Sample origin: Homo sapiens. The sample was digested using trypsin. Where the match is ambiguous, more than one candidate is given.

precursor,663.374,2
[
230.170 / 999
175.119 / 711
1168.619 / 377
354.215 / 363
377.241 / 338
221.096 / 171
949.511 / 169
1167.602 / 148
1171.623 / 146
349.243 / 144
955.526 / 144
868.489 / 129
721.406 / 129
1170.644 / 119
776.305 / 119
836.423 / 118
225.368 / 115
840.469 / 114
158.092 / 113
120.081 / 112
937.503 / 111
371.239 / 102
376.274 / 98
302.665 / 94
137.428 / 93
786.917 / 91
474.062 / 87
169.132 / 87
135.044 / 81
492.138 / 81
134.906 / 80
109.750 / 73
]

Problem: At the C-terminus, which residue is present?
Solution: R (arginine).

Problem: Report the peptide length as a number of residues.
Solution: Length: 10 residues.

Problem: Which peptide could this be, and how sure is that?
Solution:
  (+229.16)-FLGSSFSPVR, very strong, 99%

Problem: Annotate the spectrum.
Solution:
120.081 Imm-F
158.092 y1-NH3
175.119 y1
230.170 tag ion
349.243 a1
354.215 y3-NH3
371.239 y3
377.241 b1
721.406 b5
836.423 y8
868.489 b6
937.503 b7-H2O
949.511 y9
955.526 b7